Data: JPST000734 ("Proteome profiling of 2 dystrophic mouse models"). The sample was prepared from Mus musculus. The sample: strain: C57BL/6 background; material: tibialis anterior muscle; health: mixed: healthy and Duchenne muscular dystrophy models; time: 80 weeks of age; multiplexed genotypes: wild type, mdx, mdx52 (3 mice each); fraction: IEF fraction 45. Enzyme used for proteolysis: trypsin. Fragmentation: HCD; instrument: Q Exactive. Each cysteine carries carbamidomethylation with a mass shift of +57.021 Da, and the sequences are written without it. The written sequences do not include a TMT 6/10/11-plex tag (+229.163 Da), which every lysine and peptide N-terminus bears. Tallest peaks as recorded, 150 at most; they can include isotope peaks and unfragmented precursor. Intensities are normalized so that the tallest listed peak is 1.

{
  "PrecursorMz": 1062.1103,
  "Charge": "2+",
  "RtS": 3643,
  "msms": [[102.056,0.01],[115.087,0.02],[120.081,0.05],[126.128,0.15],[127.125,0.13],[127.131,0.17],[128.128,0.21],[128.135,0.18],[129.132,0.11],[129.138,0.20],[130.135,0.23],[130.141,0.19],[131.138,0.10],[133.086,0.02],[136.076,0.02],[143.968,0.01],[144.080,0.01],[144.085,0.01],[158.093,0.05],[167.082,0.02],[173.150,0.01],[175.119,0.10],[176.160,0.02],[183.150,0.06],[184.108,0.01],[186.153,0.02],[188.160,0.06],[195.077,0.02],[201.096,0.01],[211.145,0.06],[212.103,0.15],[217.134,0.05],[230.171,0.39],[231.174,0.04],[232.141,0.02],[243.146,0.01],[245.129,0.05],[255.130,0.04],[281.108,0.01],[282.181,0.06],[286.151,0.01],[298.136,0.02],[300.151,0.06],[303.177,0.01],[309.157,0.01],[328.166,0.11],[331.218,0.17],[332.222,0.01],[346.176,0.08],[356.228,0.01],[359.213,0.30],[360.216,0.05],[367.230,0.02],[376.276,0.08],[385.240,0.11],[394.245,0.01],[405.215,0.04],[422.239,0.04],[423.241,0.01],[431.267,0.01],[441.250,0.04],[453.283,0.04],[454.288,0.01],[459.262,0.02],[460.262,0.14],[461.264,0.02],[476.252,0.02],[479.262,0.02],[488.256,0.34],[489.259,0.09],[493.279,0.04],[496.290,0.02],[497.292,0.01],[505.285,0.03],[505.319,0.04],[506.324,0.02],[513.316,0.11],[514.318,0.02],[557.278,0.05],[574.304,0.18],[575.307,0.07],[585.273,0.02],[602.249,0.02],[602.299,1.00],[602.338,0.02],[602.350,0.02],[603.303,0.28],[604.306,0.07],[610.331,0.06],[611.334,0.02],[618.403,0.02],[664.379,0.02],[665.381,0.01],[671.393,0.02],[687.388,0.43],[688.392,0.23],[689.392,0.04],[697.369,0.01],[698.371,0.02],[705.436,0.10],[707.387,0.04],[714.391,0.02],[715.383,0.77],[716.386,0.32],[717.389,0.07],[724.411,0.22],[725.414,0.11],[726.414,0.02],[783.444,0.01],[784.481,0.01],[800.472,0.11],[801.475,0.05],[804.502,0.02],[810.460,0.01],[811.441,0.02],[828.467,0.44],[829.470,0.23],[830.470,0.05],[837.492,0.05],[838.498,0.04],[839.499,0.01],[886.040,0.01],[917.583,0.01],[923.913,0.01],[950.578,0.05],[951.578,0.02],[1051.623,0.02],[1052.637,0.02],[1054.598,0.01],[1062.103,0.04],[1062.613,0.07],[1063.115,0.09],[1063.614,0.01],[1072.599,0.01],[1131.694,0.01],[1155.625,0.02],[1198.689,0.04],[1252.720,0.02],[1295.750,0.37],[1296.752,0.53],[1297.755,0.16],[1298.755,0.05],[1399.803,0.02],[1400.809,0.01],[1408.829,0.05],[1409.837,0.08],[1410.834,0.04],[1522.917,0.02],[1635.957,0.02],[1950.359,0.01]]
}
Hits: {"EENLLPFTIIPNPLAGR": "high"}
Modified residues: only the fixed ones | Intensity explained: 89% | Organism: Mus musculus | Neutral mass: 2122.206 Da | Termini: one end was not made by the enzyme
What each peak is: 175.119 [y1], 232.141 [y2], 303.177 [y3], 513.316 [y5], 724.411 [y7], 837.492 [y8], 950.578 [y9], 1051.623 [y10], 1198.689 [y11], 1295.750 [y12], 1408.829 [y13], 1635.957 [y15], 359.213 [b1], 488.256 [b2], 602.299 [b3], 715.383 [b4], 828.467 [b5], 1072.599 [b7], 1399.803 [b10], 158.093 [y1-NH3], 286.151 [y3-NH3], 496.290 [y5-NH3], 610.331 [y6-NH3], 707.387 [y7-NH3], 585.273 [b3-NH3], 697.369 [b4-H2O], 810.460 [b5-H2O], 811.441 [b5-NH3], 1155.625 [b8-H2O], 331.218 [a1], 460.262 [a2], 574.304 [a3], 687.388 [a4], 800.472 [a5], 1062.103 [precursor(2+)], 183.150 [internal-LP-CO], 184.108 [internal-PN-CO], 211.145 [internal-LP], 212.103 [internal-PN], 217.134 [internal-PF-CO], 245.129 [internal-PF], 282.181 [internal-PLA], 309.157 [internal-PNP], 328.166 [internal-PFT-H2O], 346.176 [internal-PFT], 422.239 [internal-IPNP], 459.262 [internal-LPFT], 493.279 [internal-PNPLA], 102.056 [immonium E], 120.081 [immonium F], 230.171 [whole tag], 126.128 [tag reporter], 127.125 [tag reporter], 127.131 [tag reporter], 128.128 [tag reporter], 128.135 [tag reporter], 129.132 [tag reporter], 129.138 [tag reporter], 130.135 [tag reporter], 130.141 [tag reporter], 131.138 [tag reporter], 231.174 [whole tag 13C], 332.222 [a1 13C], 360.216 [b1 13C], 423.241 [internal-IPNP 13C], 461.264 [a2 13C], 489.259 [b2 13C], 497.292 [y5-NH3 13C], 514.318 [y5 13C], 575.307 [a3 13C], 603.303 [b3 13C], 604.306 [b3 13C2], 611.334 [y6-NH3 13C], 688.392 [a4 13C], 689.392 [a4 13C2], 716.386 [b4 13C], 717.389 [b4 13C2], 725.414 [y7 13C], 726.414 [y7 13C2], 801.475 [a5 13C], 829.470 [b5 13C], 830.470 [b5 13C2], 838.498 [y8 13C], 839.499 [y8 13C2], 951.578 [y9 13C], 1062.613 [precursor(2+) 13C], 1063.115 [precursor(2+) 13C2], 1063.614 [precursor(2+) 13C3], 1296.752 [y12 13C], 1297.755 [y12 13C2], 1298.755 [y12 13C3], 1400.809 [b10 13C], 1409.837 [y13 13C], 1410.834 [y13 13C2]